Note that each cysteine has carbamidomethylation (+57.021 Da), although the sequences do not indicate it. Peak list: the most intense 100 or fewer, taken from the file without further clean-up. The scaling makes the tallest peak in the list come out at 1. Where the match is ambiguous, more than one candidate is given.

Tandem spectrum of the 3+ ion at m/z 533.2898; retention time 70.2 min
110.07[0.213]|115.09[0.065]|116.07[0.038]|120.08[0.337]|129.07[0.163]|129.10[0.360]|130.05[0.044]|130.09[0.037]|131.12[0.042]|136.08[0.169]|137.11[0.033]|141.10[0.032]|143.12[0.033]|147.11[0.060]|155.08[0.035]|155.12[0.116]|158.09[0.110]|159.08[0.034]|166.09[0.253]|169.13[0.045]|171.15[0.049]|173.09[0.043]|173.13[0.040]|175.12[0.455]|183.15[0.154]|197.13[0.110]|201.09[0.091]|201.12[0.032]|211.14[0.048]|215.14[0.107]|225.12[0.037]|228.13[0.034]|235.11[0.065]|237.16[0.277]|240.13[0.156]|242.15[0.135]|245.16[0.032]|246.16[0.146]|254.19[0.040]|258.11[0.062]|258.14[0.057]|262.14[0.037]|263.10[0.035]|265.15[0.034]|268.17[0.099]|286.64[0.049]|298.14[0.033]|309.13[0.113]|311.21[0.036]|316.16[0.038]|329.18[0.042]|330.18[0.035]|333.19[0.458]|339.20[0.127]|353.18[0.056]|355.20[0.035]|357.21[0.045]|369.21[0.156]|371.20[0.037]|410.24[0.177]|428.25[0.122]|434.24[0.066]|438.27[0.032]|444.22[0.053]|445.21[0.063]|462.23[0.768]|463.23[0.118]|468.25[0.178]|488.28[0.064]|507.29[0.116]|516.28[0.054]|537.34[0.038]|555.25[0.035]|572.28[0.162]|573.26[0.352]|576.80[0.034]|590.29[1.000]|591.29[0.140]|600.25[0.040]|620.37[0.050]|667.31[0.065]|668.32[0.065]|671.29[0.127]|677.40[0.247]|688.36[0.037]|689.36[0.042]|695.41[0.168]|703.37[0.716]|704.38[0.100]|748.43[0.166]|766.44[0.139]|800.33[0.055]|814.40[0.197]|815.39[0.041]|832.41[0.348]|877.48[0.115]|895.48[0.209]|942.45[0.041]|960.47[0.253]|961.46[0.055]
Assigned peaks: GA internal 129.07; y1-NH3 158.09; SA internal 159.08; AE-CO internal 173.09; y1 175.12; PL-CO internal 183.15; AE internal 201.09; PL internal 211.14; b2-H2O 240.13; LQ internal 242.15; y2 246.16; QE internal 258.11; b2 258.14; VAP internal 268.17; y5-H2O^2 286.64; y3-NH3 316.16; y3 333.19; b3-H2O 339.20; b3 357.21; b4-H2O 410.24; b4 428.25; y4-H2O 444.22; y4-NH3 445.21; y4 462.23; y4 M+1 463.23; PLGAE internal 468.25; b5-H2O 507.29; y5-H2O 572.28; y5-NH3 573.26; y11-H2O^2 576.80; y5 590.29; y5 M+1 591.29; b6-H2O 620.37; b7-H2O 677.40; b7 695.41; y6 703.37; y6 M+1 704.38; b8-H2O 748.43; b8 766.44; y7-H2O 814.40; y7-NH3 815.39; y7 832.41; b9-H2O 877.48; b9 895.48; y9-H2O 942.45; y9 960.47; y9 M+1 961.46
Ranking:
1. Q(+0.98)KVAPLGAELQESAR 99%
Molecular formula: C68H116N20O24
Mass error: +0.3 ppm
Bond coverage: 12 of 14
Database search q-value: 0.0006
Precursor neutral mass: 1596.848 Da

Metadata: Protein digestion was performed with trypsin. Acquisition instrument: Q Exactive Plus.